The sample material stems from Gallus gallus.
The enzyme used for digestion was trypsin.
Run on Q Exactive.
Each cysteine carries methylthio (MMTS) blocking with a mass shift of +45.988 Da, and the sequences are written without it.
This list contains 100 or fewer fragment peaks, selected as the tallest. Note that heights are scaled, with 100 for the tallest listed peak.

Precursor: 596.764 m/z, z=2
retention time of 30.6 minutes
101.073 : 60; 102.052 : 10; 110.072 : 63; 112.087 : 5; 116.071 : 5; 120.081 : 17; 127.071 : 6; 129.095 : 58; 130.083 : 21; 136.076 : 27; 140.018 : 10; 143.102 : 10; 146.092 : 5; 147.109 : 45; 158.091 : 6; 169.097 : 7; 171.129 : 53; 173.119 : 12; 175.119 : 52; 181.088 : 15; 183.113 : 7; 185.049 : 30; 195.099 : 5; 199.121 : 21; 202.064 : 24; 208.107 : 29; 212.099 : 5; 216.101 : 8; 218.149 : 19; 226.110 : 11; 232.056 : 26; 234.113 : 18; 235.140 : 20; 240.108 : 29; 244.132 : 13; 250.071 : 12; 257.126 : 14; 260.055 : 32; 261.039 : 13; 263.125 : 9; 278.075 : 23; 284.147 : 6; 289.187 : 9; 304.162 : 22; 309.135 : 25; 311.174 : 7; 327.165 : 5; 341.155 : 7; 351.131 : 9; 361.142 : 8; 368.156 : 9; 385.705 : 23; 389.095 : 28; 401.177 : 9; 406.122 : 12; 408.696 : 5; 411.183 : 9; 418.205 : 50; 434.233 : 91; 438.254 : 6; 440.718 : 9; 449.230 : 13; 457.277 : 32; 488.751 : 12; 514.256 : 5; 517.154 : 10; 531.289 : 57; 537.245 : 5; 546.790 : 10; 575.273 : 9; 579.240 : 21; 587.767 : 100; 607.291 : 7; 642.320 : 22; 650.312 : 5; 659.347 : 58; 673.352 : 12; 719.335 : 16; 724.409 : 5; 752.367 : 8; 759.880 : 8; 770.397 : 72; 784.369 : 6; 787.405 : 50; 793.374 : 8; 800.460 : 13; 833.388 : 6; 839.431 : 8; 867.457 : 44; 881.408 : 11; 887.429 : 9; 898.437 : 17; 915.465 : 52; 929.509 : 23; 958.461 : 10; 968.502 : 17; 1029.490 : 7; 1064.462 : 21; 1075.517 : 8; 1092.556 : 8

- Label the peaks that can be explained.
  175.119 = y1, 304.162 = y2, 418.205 = y3, 531.289 = y4, 659.347 = y5, 787.405 = y6, 915.465 = y7, 1064.462 = y8, 406.122 = b3, 158.091 = y1-NH3, 401.177 = y3-NH3, 642.320 = y5-NH3, 898.437 = y7-NH3, 449.230 = y7-H2O^2+, 260.055 = b2-H2O, 261.039 = b2-NH3, 389.095 = b3-NH3, 517.154 = b4-NH3, 101.073 = a1, 250.071 = a2, 112.087 = R-NH3 immonium

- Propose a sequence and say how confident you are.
  QCQQQLNER
Probability: 99%
Probable second peptide in the scan: QPTPPSEPAAAK, charge 2, m/z 597.31; its peaks: 218.149 = y2, 289.187 = y3, 327.165 = b3, 457.277 = y5, 673.352 = y7, 867.457 = y9, 968.502 = y10